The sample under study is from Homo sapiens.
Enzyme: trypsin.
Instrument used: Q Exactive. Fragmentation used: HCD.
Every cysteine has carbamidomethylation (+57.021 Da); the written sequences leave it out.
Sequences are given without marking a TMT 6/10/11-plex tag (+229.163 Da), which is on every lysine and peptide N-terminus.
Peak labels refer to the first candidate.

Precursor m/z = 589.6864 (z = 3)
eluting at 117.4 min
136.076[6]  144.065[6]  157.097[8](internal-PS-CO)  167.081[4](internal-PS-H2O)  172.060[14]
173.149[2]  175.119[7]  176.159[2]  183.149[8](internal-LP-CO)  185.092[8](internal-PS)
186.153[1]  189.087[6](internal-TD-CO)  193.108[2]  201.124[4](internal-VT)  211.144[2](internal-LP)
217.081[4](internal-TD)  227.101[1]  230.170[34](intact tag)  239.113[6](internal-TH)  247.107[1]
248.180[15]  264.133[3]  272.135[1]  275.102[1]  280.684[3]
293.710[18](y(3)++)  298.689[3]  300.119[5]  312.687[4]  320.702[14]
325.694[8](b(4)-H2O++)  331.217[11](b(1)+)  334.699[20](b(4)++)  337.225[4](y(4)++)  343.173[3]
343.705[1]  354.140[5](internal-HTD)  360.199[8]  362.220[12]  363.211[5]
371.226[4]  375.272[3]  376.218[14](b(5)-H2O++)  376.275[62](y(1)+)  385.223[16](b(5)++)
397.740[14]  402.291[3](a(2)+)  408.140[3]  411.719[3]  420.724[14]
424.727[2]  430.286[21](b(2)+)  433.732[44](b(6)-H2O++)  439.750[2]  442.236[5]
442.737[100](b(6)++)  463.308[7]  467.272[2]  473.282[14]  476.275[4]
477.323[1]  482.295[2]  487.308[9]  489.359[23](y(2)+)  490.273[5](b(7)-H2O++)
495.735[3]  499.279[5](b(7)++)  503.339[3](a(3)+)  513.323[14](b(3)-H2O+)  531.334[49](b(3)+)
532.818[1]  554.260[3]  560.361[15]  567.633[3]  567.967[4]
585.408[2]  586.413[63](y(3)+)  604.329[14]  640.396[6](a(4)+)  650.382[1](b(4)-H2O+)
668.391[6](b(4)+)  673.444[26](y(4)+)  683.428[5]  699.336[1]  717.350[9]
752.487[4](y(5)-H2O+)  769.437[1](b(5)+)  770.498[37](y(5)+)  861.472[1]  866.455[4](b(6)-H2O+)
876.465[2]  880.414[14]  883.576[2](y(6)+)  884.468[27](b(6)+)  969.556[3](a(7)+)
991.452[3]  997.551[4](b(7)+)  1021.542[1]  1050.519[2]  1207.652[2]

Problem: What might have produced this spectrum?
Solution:
  TVTHTDLPSPLK	99%

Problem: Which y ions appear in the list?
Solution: y1, y2, y3, y4, y5 and y6.